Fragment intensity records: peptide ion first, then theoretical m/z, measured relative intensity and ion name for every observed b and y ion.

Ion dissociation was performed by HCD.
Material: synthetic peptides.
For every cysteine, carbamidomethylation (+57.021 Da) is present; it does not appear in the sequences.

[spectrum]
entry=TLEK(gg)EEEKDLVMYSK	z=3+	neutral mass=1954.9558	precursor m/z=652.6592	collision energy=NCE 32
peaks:
(871.419,100) (y13²⁺)
(234.145,78) (y2)
(215.139,70) (b2)
(528.249,70) (y4)
(397.208,58) (y3)
(806.898,50) (y12²⁺)
(855.428,46) (y7)
(147.113,38) (y1)
(627.317,37) (y5)
(740.401,25) (y6)
(983.523,19) (y8)
(1370.651,18) (y11)
(1112.566,16) (y9)
(927.961,13) (y14²⁺)
(1241.608,10) (y10)
(492.265,8) (y8²⁺)
(551.275,8) (b8²⁺)
(665.330,8) (b10²⁺)
(344.182,7) (b3)
(685.829,7) (y11²⁺)
(844.405,7) (b6)
(1216.569,7) (b9)

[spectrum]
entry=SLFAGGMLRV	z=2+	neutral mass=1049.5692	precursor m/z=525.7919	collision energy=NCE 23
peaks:
(632.355,100) (y6)
(850.460,83) (y8)
(703.392,81) (y7)
(425.734,66) (y8²⁺)
(201.123,46) (b2)
(348.192,41) (b3)
(575.333,18) (y5)
(419.229,16) (b4)
(467.252,6) (b9²⁺)
(387.271,5) (y3)
(518.312,5) (y4)
(274.187,4) (y2)
(476.250,3) (b5)
(482.276,3) (y9²⁺)
(533.272,1) (b6)
(664.312,1) (b7)

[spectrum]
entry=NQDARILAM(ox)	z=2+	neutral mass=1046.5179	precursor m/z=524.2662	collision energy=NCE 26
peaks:
(805.424,100) (y7)
(237.090,67) (y2)
(166.053,56) (y1)
(811.442,47) (b7)
(882.479,37) (b8)
(243.109,34) (b2)
(690.397,23) (y6)
(698.358,11) (b6)
(619.360,10) (y5)
(350.174,9) (y3)
(467.245,7) (y8²⁺)
(358.136,6) (b3)
(585.274,6) (b5)
(441.743,4) (b8²⁺)
(463.258,4) (y4)
(406.225,3) (b7²⁺)
(349.683,2) (b6²⁺)
(429.173,2) (b4)
(933.482,2) (y8)

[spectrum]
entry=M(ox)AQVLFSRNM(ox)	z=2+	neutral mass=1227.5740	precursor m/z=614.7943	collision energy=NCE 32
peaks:
(783.382,100) (y6)
(347.138,87) (b3)
(670.298,84) (y5)
(882.450,60) (y7)
(523.229,41) (y4)
(219.080,34) (b2)
(1010.509,31) (y8)
(446.207,25) (b4)
(166.053,14) (y1)
(436.197,8) (y3)
(1081.546,8) (y9)
(280.096,4) (y2)
(559.291,4) (b5)
(335.652,2) (y5²⁺)
(949.492,2) (b8)
(1063.535,2) (b9)
(392.195,1) (y6²⁺)
(541.277,1) (y9²⁺)

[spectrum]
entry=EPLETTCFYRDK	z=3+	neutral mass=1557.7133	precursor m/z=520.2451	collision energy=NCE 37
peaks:
(728.373,100) (y5)
(888.403,85) (y6)
(581.304,69) (y4)
(989.451,40) (y7)
(444.705,39) (y6²⁺)
(495.229,39) (y7²⁺)
(545.753,34) (y8²⁺)
(1090.499,29) (y8)
(418.241,26) (y3)
(147.113,19) (y1)
(610.274,18) (y9²⁺)
(666.816,13) (y10²⁺)
(649.298,12) (b10²⁺)
(262.140,9) (y2)
(1219.541,7) (y9)
(340.187,5) (b3)
(364.690,4) (y5²⁺)
(227.103,3) (b2)
(291.156,1) (y4²⁺)

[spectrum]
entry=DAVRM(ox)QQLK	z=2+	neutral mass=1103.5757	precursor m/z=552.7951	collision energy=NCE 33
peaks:
(147.113,100) (y1)
(495.282,95) (y8²⁺)
(845.393,89) (b7)
(260.197,60) (y2)
(423.200,49) (b7²⁺)
(717.335,48) (b6)
(958.477,45) (b8)
(359.171,28) (b6²⁺)
(187.071,26) (b2)
(442.241,21) (b4)
(589.276,14) (b5)
(459.763,11) (y7²⁺)
(663.349,11) (y5)
(388.255,10) (y3)
(819.451,8) (y6)
(286.140,7) (b3)
(479.742,7) (b8²⁺)
(516.314,5) (y4)
(918.519,5) (y7)
(410.229,4) (y6²⁺)

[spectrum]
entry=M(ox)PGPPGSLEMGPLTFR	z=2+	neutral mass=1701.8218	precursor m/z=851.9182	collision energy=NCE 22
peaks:
(729.874,100) (y14²⁺)
(701.363,39) (y13²⁺)
(1401.719,16) (y13)
(1304.667,12) (y12)
(245.095,9) (b2)
(690.393,9) (y6)
(778.401,7) (y15²⁺)
(821.434,7) (y7)
(1063.560,6) (y9)
(1458.741,6) (y14)
(302.117,5) (b3)
(633.372,5) (y5)
(950.476,5) (y8)
(322.187,3) (y2)
(399.170,3) (b4)
(423.235,3) (y3)